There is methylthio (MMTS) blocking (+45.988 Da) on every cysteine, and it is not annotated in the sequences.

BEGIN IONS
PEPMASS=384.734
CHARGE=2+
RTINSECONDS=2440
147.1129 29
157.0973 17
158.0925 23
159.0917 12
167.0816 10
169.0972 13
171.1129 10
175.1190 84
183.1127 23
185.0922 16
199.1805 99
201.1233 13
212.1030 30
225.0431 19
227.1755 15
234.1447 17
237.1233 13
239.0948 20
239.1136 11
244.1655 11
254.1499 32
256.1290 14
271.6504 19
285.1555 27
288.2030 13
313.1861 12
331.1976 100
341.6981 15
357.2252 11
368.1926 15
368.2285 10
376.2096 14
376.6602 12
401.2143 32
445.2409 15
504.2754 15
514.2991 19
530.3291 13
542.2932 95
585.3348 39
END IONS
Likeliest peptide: LIPNPSK [95%]
PTMs: none; Formula: C35H61N9O10; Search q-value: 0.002; Taxon: Mus musculus; Stretches of unproven order: none
Peak annotations:
mz,ion
331.1976,y3
199.1805,a2
542.2932,y5
147.1129,y1
271.6504,y5^2+
234.1447,y2
445.2409,y4
227.1755,b2
313.1861,y3-18

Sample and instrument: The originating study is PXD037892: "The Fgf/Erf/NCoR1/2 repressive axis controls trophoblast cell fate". Organism(s): Mus musculus. Conditions of this sample: strain: TSGFP trophoblast stem cell line; material: trophoblast stem cells; genotype: Tbl1x-3xFlag overexpression; treatment: PD0325901; dose: 3 µM; extract: anti-FLAG co-immunoprecipitation of nuclear extract, on-bead digest; method: Orbitrap Fusion Lumos. The proteins had been digested by trypsin. Precursors were fragmented using HCD.